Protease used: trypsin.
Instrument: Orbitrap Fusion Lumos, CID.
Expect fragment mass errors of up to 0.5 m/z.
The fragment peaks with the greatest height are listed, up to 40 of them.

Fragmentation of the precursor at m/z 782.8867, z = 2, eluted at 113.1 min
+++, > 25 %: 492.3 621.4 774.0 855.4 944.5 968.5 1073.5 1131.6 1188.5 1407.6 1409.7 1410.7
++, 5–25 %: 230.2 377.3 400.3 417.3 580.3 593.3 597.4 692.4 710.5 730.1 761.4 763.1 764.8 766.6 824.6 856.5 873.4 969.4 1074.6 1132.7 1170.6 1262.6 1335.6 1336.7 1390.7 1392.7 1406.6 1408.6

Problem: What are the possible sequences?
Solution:
#1 [TMT6plex]-FDEAYIYMQR, 0.99

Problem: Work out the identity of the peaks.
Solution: 377.3 -> b1, 417.3 -> y3-NH3, 492.3 -> b2, 580.3 -> y4-NH3, 593.3 -> a3, 597.4 -> y4, 621.4 -> b3, 692.4 -> b4, 710.5 -> y5, 774.0 -> parent-H2O++, 855.4 -> b5, 856.5 -> b5 isotope, 873.4 -> y6, 944.5 -> y7, 968.5 -> b6, 969.4 -> b6 isotope, 1073.5 -> y8, 1074.6 -> y8 isotope, 1131.6 -> b7, 1132.7 -> b7 isotope, 1170.6 -> y9-H2O, 1188.5 -> y9, 1262.6 -> b8, 1390.7 -> b9

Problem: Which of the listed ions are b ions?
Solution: b1, b2, b3, b4, b5, b6, b7, b8 and b9.

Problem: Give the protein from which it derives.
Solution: Tetratricopeptide repeat protein 19, mitochondrial (TTC19, Q6DKK2), residues 295 to 304.

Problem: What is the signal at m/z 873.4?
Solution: Assignment for m/z 873.4: y6, i.e. the last 6 residues (YIYMQR), charge 1+.